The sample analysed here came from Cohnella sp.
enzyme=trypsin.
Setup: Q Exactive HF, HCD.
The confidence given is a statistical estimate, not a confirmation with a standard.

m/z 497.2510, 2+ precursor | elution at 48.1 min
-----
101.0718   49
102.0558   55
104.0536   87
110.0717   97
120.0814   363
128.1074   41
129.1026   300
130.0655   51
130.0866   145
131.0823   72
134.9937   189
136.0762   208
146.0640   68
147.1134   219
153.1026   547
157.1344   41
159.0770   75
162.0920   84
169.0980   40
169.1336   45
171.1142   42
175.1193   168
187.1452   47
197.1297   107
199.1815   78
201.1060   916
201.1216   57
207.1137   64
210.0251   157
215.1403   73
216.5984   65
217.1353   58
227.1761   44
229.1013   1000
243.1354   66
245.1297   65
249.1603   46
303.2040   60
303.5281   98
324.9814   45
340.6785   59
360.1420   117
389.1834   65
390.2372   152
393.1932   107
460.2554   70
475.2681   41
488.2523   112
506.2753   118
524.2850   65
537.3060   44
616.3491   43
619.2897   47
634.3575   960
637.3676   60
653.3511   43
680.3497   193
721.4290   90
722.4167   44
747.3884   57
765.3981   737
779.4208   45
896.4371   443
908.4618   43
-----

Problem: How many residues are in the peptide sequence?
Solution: Residue count: 9.

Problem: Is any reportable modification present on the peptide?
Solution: The answer is no.

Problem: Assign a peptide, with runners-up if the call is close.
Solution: {"PMMPFSGVK": "firm"}

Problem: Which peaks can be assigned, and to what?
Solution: M immonium (104.0536); F immonium (120.0814); y1-H2O (129.1026); y1-NH3 (130.0866); y1 (147.1134); a2 (201.1060); internal-PF-CO (217.1353); b2 (229.1013); internal-PF (245.1297); y3 (303.2040); b3 (360.1420); internal-PFSG (389.1834); y4 (390.2372); internal-PFSGV (488.2523); y5 (537.3060); y6-H2O (616.3491); y6 (634.3575); y7-H2O (747.3884); y7 (765.3981); y8 (896.4371)